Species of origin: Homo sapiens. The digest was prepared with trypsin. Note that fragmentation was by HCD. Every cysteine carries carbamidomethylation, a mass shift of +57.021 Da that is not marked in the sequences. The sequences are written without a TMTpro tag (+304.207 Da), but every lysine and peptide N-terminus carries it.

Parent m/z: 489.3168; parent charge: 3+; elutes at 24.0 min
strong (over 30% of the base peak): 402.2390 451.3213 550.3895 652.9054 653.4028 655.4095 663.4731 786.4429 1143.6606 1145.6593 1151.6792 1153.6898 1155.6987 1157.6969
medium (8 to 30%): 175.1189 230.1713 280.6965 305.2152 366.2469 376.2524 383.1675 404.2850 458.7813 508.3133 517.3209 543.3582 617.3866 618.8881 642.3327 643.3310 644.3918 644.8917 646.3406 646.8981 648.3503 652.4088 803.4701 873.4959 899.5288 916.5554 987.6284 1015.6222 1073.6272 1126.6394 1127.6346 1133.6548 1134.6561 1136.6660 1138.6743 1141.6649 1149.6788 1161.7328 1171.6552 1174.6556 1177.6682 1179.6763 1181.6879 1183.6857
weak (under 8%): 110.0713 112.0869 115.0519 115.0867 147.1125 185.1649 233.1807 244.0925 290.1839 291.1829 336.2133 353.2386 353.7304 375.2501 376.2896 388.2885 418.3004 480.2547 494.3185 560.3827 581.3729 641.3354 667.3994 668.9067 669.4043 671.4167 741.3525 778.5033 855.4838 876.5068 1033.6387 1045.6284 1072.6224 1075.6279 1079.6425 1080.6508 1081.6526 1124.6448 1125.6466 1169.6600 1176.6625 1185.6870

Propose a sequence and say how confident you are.
VRQDLVK
Conf.: secure, 99%

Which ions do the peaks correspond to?
112.0869,immonium R-NH3
280.6965,b2 2+
305.2152,tag ion
336.2133,b3-NH3 2+
376.2896,a1
402.2390,b4 2+
404.2850,b1
451.3213,y1
458.7813,b5 2+
508.3133,b6 2+
543.3582,b2-NH3
550.3895,y2
560.3827,b2
663.4731,y3
671.4167,b3-NH3
778.5033,y4
786.4429,b4-NH3
803.4701,b4
899.5288,b5-NH3
916.5554,b5
987.6284,a6
1015.6222,b6
1045.6284,y6-NH3